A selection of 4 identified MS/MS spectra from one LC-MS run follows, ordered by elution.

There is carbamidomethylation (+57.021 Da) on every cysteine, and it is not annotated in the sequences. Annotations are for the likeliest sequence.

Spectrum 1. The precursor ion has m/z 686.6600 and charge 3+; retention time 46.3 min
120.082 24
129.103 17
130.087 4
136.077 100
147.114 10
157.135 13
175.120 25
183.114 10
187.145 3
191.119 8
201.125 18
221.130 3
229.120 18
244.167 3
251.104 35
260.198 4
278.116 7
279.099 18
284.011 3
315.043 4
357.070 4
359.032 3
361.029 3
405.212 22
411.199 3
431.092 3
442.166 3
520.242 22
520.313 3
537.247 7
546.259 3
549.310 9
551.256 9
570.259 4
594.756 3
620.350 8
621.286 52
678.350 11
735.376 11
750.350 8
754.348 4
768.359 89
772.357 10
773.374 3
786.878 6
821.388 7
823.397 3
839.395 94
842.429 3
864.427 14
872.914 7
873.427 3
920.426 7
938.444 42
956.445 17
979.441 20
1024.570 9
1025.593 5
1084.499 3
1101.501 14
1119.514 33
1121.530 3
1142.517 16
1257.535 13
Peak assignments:
120.08 → imm(F)
136.08 → imm(Y)
175.12 → y1
251.10 → SY internal
405.21 → y3
411.20 → y7-H2O²⁺
520.24 → y4
621.29 → y5
750.35 → y6-H2O
768.36 → y6
773.37 → b7
821.39 → y7-H2O
839.40 → y7
1084.50 → y9-NH3
Proposed sequence: DQGNRTTPSYVAFTDTER (very likely)

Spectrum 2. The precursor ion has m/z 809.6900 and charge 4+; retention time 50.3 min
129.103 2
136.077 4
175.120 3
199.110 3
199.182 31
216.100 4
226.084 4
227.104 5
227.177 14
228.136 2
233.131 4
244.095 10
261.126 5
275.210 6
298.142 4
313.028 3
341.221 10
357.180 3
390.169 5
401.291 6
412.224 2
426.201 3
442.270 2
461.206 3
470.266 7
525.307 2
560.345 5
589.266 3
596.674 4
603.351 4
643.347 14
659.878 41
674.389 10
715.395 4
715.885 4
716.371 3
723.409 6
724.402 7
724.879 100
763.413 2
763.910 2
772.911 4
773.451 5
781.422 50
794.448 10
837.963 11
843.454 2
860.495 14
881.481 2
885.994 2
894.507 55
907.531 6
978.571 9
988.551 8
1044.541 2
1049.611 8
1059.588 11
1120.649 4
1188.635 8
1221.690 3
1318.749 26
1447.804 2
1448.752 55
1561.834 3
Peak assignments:
136.08 → imm(Y)
175.12 → y1
199.11 → PE-CO internal
199.18 → IL-CO internal
216.10 → QS internal
227.10 → PE internal
227.18 → IL internal
233.13 → YP-CO internal
261.13 → YP internal
298.14 → PEA internal
390.17 → YPE internal
401.29 → y3
426.20 → PEAQ internal
442.27 → LKAE internal
461.21 → YPEA internal
603.35 → y5
643.35 → y12²⁺
674.39 → y6
716.37 → y13-NH3²⁺
724.88 → y13²⁺
773.45 → y7
860.50 → y8
988.55 → y9
1059.59 → y10
1188.64 → y11
1448.75 → y13
Proposed sequence: RFKILKAECLAMLGRYPEAQSVASDILR (very likely)

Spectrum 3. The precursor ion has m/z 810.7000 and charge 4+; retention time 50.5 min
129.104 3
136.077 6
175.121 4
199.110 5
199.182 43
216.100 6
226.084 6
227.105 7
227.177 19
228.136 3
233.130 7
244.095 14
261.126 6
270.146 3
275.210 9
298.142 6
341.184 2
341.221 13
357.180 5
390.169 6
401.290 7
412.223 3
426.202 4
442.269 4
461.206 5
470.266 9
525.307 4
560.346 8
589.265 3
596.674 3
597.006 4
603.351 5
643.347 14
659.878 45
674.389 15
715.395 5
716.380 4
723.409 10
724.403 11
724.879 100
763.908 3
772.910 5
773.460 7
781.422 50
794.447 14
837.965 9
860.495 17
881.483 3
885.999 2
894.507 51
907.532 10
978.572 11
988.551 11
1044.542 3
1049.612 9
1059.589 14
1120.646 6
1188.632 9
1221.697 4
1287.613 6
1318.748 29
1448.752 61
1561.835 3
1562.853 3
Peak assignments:
129.10 → y1-H2O
136.08 → imm(Y)
244.10 → DAG internal
270.15 → PTA internal
275.21 → y2
341.18 → PTAA internal
341.22 → IIN internal
357.18 → INE internal
412.22 → PTAAA internal
470.27 → IINE internal
525.31 → y10²⁺
560.35 → y5
596.67 → y17³⁺
597.01 → y17³⁺ isotope
659.88 → y13²⁺
715.40 → y14-H2O²⁺
723.41 → y6
724.40 → y14²⁺
772.91 → y15-NH3²⁺
781.42 → y15²⁺
794.45 → y7
837.97 → y16²⁺
886.00 → y17-NH3²⁺
894.51 → y17²⁺
907.53 → y8
978.57 → y9
1049.61 → y10
1120.65 → y11
1221.70 → y12
1318.75 → y13
1561.84 → y15
Proposed sequence: (ac)-TKDAGTIAGLNVLRIINEPTAAAIAYGLDKK (very likely)
Apparently also in the isolation window: RFKILKAECLAMLGRYPEAQSVASDILR, charge 4, m/z 809.69; its peaks: y1 175.12, y3 401.29, y5 603.35, y6 674.39, y7 773.46, y8 860.50, y9 988.55, y10 1059.59, y11 1188.63, y13 1448.75

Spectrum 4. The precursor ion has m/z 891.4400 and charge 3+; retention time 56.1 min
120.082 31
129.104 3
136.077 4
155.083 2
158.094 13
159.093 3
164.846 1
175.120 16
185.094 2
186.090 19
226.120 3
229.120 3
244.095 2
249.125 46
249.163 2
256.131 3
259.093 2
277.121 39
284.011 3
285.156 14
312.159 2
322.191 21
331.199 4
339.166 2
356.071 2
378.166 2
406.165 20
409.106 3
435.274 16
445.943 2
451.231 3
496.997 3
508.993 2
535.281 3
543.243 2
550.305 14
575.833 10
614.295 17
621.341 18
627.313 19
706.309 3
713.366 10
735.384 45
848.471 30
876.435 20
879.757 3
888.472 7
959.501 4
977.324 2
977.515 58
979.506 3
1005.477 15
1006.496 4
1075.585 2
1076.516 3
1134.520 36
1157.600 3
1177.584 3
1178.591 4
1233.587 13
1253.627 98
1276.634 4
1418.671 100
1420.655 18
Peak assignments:
120.08 → imm(F)
136.08 → imm(Y)
158.09 → y1-NH3
175.12 → y1
226.12 → y3²⁺
285.16 → NAV internal
322.19 → y2
451.23 → y3
614.30 → y4
713.37 → y5
876.44 → y6
1005.48 → y7
1134.52 → y8
1233.59 → y9
1418.67 → y11
Proposed sequence: (ac)-KLEKERNDAKNAVEEYVYEFR (very likely)

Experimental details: The sample originates from Homo sapiens. The fragments were produced by HCD.